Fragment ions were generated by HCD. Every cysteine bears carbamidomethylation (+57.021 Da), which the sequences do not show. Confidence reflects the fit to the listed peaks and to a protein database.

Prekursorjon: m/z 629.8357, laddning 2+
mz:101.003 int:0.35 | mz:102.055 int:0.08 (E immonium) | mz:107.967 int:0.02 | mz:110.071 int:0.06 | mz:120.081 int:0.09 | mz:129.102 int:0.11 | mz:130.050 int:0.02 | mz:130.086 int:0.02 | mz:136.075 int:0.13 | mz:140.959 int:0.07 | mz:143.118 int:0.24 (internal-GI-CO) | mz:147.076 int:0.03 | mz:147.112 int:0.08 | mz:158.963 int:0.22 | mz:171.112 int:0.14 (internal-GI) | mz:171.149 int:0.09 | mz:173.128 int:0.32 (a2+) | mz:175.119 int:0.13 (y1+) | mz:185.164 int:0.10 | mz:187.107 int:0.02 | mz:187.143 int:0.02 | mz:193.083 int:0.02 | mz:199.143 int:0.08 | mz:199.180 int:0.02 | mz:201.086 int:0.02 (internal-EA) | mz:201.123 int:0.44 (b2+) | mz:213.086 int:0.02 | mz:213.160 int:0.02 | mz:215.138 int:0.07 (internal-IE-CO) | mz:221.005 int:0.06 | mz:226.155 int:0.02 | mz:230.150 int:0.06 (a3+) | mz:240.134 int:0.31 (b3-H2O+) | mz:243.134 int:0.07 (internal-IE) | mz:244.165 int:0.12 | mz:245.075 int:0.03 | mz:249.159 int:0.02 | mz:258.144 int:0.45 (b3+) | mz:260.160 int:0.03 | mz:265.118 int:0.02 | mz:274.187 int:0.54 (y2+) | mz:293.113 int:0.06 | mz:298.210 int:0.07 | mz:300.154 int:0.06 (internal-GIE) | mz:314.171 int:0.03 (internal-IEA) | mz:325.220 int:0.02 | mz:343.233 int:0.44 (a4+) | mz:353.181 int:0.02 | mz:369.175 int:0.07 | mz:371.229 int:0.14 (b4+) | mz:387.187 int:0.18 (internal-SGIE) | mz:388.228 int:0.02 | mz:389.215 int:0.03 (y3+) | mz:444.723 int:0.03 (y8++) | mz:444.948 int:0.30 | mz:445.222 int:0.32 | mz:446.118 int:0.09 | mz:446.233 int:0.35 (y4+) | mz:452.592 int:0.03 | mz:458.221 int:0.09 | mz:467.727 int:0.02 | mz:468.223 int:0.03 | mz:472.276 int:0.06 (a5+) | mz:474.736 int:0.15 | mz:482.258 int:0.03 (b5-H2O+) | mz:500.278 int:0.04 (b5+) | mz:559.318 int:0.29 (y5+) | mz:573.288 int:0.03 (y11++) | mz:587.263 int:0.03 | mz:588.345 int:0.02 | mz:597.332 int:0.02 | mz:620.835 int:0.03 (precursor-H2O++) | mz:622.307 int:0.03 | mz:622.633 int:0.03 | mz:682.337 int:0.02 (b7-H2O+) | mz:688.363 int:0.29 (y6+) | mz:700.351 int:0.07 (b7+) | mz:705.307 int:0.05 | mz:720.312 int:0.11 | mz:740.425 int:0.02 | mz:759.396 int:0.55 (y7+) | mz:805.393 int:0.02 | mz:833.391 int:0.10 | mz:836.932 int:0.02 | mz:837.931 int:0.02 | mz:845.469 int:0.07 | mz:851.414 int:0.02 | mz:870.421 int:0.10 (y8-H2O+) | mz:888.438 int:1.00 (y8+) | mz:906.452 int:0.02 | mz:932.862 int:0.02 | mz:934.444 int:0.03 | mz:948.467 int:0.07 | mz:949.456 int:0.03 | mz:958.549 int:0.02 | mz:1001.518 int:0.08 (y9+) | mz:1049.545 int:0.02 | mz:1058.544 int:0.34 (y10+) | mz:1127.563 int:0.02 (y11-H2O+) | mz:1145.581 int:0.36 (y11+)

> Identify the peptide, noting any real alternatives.
  ISGIEAQ[+0.9840]LGDVR, very high

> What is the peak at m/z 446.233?
m/z 446.233 is y4+: the last 4 residues (GDVR), charge 1+.

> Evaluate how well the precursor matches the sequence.
Theoretical m/z 629.8355; mass error +0.3 ppm.

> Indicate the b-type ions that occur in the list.
b2, b3, b4, b5 and b7.